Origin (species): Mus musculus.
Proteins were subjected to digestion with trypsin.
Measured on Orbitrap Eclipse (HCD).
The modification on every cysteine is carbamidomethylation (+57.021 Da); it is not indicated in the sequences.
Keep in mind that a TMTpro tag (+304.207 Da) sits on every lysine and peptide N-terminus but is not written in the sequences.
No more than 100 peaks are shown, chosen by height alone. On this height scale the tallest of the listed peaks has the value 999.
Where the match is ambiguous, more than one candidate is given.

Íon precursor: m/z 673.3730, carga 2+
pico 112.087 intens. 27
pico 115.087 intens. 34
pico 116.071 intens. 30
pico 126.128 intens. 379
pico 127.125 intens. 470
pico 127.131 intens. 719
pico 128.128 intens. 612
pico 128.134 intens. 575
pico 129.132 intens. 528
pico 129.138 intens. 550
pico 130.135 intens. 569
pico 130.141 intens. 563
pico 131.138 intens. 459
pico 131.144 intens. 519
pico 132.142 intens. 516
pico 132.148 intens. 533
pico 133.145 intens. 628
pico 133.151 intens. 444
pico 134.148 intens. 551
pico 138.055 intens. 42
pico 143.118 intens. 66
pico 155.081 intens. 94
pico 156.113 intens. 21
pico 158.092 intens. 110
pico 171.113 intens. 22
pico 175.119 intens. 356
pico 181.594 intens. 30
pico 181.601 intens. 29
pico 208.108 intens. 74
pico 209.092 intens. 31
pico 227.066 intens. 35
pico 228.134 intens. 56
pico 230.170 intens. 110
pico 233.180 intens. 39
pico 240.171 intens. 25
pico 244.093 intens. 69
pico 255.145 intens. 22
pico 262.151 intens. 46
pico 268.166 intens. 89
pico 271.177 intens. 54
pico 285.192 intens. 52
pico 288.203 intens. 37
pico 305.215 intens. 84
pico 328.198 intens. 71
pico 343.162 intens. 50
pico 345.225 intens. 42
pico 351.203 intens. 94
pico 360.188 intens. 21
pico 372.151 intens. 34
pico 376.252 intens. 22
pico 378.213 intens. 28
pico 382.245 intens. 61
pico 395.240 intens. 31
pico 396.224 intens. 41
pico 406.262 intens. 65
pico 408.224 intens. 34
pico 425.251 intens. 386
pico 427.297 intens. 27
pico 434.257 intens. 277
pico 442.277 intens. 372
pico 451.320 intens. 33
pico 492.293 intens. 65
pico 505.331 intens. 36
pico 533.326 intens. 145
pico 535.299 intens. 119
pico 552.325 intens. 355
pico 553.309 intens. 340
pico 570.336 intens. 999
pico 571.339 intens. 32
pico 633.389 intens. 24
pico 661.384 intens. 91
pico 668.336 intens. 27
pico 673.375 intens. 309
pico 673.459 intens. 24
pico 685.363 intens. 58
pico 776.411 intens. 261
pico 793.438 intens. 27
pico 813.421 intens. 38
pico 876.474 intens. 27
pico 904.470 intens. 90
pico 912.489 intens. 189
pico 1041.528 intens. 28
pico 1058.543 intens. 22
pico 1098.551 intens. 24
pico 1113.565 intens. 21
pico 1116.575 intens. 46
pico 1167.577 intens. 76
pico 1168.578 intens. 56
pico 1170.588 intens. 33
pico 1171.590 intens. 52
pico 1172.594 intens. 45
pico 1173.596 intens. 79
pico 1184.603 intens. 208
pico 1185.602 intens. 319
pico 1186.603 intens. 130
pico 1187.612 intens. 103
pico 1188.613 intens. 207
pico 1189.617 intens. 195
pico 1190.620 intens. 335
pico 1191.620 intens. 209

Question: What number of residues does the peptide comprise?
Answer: Length: 9 residues.

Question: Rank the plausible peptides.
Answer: EVQDQPGLR
Probability: 99%
Lower-ranked matches: none

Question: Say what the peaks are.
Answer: 112.087: R-NH3 immonium, 126.128: reporter, 127.125: reporter, 127.131: reporter, 128.128: reporter, 128.134: reporter, 129.132: reporter, 129.138: reporter, 130.135: reporter, 130.141: reporter, 131.138: reporter, 131.144: reporter, 132.142: reporter, 132.148: reporter, 133.145: reporter, 133.151: reporter, 134.148: reporter, 143.118: int(GL-CO), 155.081: int(PG), 158.092: y1-NH3+, 171.113: int(GL), 175.119: y1+, 228.134: int(VQ), 244.093: int(QD), 268.166: int(PGL), 271.177: y2-NH3+, 288.203: y2+, 305.215: intact tag, 328.198: y3-NH3+, 343.162: int(VQD), 345.225: y3+, 372.151: int(QDQ), 396.224: int(QPGL), 406.262: a1+, 425.251: y4-NH3+, 434.257: b1+, 442.277: y4+, 505.331: a2+, 533.326: b2+, 553.309: y5-NH3+, 570.336: y5+, 571.339: y5+ isotope, 633.389: a3+, 661.384: b3+, 668.336: y6-NH3+, 673.375: precursor++, 685.363: y6+, 776.411: b4+, 813.421: y7+, 876.474: a5+, 904.470: b5+, 912.489: y8+, 1058.543: b7+

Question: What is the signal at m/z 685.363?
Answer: m/z 685.363 corresponds to y6+, i.e. the last 6 residues (DQPGLR), charge 1+.

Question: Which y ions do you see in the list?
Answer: y1, y2, y3, y4, y5, y6, y7 and y8.

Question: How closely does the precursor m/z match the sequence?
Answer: Against the calculated m/z of 673.3734, the error is -0.6 ppm.

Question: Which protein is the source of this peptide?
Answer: GDH/6PGL endoplasmic bifunctional protein (H6pd, Q8CFX1), residues 427 to 435.